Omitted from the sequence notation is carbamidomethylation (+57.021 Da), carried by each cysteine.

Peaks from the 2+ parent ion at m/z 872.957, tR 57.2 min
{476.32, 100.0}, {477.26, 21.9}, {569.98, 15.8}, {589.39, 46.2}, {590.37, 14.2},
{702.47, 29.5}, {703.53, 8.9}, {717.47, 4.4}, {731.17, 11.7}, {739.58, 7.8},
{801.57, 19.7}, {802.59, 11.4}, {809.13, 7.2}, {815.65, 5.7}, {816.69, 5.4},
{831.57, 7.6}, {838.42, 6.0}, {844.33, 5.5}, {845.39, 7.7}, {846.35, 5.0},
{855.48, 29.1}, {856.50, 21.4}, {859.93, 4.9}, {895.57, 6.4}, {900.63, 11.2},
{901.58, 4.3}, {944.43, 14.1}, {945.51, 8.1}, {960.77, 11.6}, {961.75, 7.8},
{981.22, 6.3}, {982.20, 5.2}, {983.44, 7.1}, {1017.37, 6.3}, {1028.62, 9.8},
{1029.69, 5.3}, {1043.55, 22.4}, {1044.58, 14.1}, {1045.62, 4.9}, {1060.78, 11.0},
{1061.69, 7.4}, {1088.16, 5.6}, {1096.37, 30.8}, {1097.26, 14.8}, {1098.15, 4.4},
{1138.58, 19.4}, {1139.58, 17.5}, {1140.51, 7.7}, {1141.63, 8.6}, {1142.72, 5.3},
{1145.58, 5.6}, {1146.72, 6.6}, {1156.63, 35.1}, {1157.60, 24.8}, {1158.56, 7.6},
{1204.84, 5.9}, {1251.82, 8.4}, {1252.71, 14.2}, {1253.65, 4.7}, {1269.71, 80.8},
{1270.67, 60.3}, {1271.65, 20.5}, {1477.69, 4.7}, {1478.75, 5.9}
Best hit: GADACELQVVLLPFGR
Estimated confidence: 99%
Bond coverage: 8 of 15
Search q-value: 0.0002
From protein: protein disulfide-isomerase (CHLRE_07g326600v5, A0A2K3DJK2)
Species: Chlamydomonas reinhardtii
Neutral mass: 1743.899 Da
Annotated peaks: 476.32 is y4+ | 589.39 is y5+ | 702.47 is y6+ | 801.57 is y7+ | 900.63 is y8+ | 1028.62 is y9+ | 1141.63 is y10+ | 809.13 is y14++ | 717.47 is b7+ | 845.39 is b8+ | 944.43 is b9+ | 1043.55 is b10+ | 1156.63 is b11+ | 1269.71 is b12+ | 1138.58 is b11-H2O+ | 1252.71 is b12-NH3+ | 477.26 is y4+ iso1 | 590.37 is y5+ iso1 | 703.53 is y6+ iso1 | 802.59 is y7+ iso1 | 846.35 is b8+ iso1 | 901.58 is y8+ iso1 | 945.51 is b9+ iso1 | 1029.69 is y9+ iso1 | 1044.58 is b10+ iso1 | 1142.72 is y10+ iso1 | 1157.60 is b11+ iso1 | 1253.65 is b12-NH3+ iso1

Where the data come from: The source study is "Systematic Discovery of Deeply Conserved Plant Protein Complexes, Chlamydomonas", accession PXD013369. Sample organism: Chlamydomonas reinhardtii. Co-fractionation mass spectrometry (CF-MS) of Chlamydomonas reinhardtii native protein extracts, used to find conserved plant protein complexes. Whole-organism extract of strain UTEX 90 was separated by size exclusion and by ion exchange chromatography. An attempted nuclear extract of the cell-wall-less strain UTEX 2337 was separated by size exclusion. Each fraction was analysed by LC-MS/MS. The sample: run type: fraction series; material: whole cells; fraction: 50. The proteins were cleaved with trypsin. Spectra were acquired by CID fragmentation. Fragments were measured at unit resolution, so match them within 0.5 m/z.